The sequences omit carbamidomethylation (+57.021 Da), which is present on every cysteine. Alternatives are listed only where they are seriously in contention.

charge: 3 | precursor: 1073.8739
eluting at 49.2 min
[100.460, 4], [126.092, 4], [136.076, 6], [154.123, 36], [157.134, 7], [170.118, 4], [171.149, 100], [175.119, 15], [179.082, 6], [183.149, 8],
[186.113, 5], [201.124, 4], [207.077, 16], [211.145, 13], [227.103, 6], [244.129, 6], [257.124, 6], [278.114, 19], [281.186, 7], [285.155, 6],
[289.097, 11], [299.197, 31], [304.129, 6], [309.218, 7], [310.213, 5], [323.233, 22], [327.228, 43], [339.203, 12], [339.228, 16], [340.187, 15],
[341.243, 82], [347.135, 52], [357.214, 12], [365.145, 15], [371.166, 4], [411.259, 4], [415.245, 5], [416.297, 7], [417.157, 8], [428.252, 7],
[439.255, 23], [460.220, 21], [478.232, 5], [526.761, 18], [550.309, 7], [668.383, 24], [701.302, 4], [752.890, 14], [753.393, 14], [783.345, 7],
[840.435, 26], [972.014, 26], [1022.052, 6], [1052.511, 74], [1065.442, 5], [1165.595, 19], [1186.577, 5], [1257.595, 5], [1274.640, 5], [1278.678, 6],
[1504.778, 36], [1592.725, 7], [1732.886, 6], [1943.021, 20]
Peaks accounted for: 175.119 y(1), 416.297 y(3), 668.383 y(5), 840.435 y(7), 1052.511 y(9), 526.761 y(9)^2, 1165.595 y(10), 1278.678 y(11), 1504.778 y(13), 752.890 y(13)^2, 1732.886 y(15), 1943.021 y(17), 972.014 y(17)^2, 207.077 b(1), 278.114 b(2), 365.145 b(3), 478.232 b(4), 1065.442 b(9), 347.135 b(3)-H2O, 460.220 b(4)-H2O, 179.082 a(1), 183.149 int PI-CO, 201.124 int SI, 211.145 int PI, 227.103 int EP, 257.124 int QQ, 285.155 int NGI, 289.097 int CQ, 310.213 int IVP, 340.187 int PEI, 357.214 int DLK, 371.166 int QQN, 417.157 int CQQ, 439.255 int PIVE, 136.076 Imm-Y, 753.393 y(13)^2 isotope
Hits:
1. (+43.01)-YASICQQNGIVPIVEPEILPDGDHDLKR (prob. 90%)
PTMs: carbamylation on the N-terminus | Chemical formula: C140H223N39O46S | Calculated mass: 3218.6030 Da | Intensity explained: 56% | Stretches of unproven order: C5-G9, I10-V11, P12-I13, V14-E15, P16-E17, P20-D21, G22-D23, H24-D25, L26-K27

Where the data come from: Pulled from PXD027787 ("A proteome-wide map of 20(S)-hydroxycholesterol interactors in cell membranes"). The sample material stems from Mus musculus. Experimental condition: strain: NIH3T3; material: cell lysate; extract: biotinylated 20(S)-hydroxycholesterol probe pulldown. The peptides come from proteins digested with trypsin. Frag. method: HCD.